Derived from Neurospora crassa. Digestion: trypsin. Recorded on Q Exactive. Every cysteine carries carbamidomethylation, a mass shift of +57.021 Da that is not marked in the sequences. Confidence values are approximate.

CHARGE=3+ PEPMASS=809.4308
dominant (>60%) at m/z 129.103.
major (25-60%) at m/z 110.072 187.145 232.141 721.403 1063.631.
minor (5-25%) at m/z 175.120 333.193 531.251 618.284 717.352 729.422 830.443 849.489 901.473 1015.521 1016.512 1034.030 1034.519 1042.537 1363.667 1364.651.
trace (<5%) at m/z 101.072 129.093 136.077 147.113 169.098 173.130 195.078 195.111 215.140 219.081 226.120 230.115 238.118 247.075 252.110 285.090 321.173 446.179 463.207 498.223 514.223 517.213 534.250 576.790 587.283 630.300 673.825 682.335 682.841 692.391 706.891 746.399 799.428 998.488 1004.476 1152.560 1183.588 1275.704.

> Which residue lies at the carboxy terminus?
Arginine, i.e. R.

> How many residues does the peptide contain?
It has 23 residues.

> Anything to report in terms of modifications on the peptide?
The answer is no.

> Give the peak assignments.
175.120 → y1 +R
232.141 → y2 +G
531.251 → y5 +PSD
618.284 → y6 +S
717.352 → y7 +V
830.443 → y8 +L
901.473 → y9 +A
1015.521 → y10 +N
1152.560 → y11 +H
576.790 → y11^2
1363.667 → y13 +PN
682.335 → y13^2
1042.537 → y20^2
215.140 → b2 +TL
1063.631 → b10
514.223 → y5-17
998.488 → y10-17
673.825 → y13-17^2
1034.030 → y20-17^2
187.145 → a2
252.110 → internal NH
463.207 → internal PNHN
110.072 → immonium H
682.841 → y13^2 iso1

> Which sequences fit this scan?
TLKPGVRPVDPNHNALVSPSDGR 99%

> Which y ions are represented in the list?
y1, y2, y5, y6, y7, y8, y9, y10, y11, y13 and y20.